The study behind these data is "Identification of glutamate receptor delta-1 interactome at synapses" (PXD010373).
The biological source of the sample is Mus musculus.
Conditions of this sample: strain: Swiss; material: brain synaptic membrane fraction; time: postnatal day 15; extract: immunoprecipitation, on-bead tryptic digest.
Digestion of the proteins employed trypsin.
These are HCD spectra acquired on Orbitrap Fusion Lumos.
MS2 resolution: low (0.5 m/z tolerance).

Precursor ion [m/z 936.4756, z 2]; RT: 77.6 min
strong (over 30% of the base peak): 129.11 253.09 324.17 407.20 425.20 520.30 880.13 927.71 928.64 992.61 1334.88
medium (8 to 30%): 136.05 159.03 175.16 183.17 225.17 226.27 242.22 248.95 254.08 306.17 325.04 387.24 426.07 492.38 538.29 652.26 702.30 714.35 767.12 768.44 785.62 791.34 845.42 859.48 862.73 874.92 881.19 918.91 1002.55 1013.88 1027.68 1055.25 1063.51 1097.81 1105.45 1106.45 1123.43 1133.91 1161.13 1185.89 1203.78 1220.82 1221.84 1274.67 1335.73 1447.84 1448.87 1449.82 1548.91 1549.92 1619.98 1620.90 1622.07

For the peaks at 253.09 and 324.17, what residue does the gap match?
Subtraction gives 71.08, which matches the residue mass of alanine (A) (71.04).

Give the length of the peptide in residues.
Its length is 16 residues.

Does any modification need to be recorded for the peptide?
Nope.

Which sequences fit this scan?
1. DHATLNDIFMNNVIVR (almost certain, 99%)

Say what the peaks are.
175.16	y1+
225.17	a2+
253.09	b2+
306.17	b3-H2O+
324.17	b3+
387.24	y3+
407.20	b4-H2O+
425.20	b4+
520.30	b5-H2O+
538.29	b5+
652.26	b6+
714.35	y6+
767.12	b7+
845.42	y7+
927.71	parent-H2O++
992.61	y8+
1027.68	b9+
1105.45	y9+
1106.45	y9+ iso1
1220.82	y10+
1334.88	y11+
1335.73	y11+ iso1
1447.84	y12+
1448.87	y12+ iso1
1548.91	y13+
1549.92	y13+ iso1
1619.98	y14+
1620.90	y14+ iso1